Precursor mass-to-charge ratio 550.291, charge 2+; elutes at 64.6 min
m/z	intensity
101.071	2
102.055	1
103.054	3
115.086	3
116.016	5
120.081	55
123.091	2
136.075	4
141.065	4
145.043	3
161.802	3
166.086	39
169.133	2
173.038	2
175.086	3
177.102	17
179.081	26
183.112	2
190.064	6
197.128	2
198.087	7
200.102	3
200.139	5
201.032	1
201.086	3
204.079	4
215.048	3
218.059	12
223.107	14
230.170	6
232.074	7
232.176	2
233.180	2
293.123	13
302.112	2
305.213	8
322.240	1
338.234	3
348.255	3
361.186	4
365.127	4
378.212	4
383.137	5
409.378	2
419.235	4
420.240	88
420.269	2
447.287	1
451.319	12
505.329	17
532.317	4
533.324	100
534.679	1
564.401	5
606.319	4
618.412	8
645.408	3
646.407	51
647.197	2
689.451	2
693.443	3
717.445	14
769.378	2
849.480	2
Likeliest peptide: [TMTpro]-DIIAC[Carbamidomethyl]GF, probability 0.98
Chemical formula: C43[13C]7H79N9[15N]2O14S
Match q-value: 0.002
Protein's organism: Homo sapiens
Neutral mass: 1098.567 Da
Order not shown by the fragments: none
Assigned peaks:
166.086 y1 +F
223.107 y2 +G
383.137 y3 +C[Carbamidomethyl]
420.240 b1 +[TMTpro]-D
533.324 b2 +I
646.407 b3 +I
717.445 b4 +A
365.127 y3-H2O
505.329 a2
618.412 a3
689.451 a4
190.064 internal-C[Carbamidomethyl]G-CO
204.079 internal-AC[Carbamidomethyl]-CO
218.059 internal-C[Carbamidomethyl]G
232.074 internal-AC[Carbamidomethyl]
120.081 imm. F
305.213 tag ion

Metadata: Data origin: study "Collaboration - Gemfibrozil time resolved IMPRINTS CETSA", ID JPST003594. The analysed material came from Homo sapiens. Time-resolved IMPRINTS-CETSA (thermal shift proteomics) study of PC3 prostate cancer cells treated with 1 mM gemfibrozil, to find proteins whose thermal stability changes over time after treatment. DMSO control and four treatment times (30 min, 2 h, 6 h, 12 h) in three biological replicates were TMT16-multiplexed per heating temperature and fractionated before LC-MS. Protein digestion was performed with trypsin. The fragmentation method was HCD, and the measurements were made on Q Exactive.